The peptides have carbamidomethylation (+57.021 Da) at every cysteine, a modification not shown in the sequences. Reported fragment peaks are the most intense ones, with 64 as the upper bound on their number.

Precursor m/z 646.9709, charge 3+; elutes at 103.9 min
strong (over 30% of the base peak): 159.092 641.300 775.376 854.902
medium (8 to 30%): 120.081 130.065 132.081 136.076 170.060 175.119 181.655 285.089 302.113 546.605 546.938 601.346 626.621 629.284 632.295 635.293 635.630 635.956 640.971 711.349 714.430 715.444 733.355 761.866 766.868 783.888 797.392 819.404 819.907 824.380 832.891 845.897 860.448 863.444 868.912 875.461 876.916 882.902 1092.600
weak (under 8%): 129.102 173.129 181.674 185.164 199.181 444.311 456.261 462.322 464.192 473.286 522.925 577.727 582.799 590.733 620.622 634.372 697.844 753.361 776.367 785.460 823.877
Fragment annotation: y1 +R (175.119); y4 +NLA (473.286); y5 +Q (601.346); y6 +L (714.430); y7 +A (785.460); y12^2+ (697.844); y13^2+ +A (733.355); y14^2+ +T (783.888); y14^3+ (522.925); y15^2+ +A (819.404); y15^3+ (546.605); y16^2+ +D (876.916); b2 +WD (302.113); y4-NH3 (456.261); y14-NH3^2+ (775.376); precursor-H2O^3+ (640.971); precursor-NH3^3+ (641.300); W immonium (159.092); y15^3+ iso1 (546.938); y15^2+ iso1 (819.907)
Best candidate: WDATATELNNALQNLAR + a calcium ion in place of two protons (+37.947 Da) (site open) (confidence 90%)
Protein: 6 kDa early secretory antigenic target (esxA, P9WNK7)
Protein's organism: Mycobacterium tuberculosis

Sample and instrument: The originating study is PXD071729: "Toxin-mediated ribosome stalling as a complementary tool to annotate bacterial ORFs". Taxon: Mycobacterium tuberculosis H37Rv. The protease used was trypsin. Which instrument? Orbitrap Eclipse.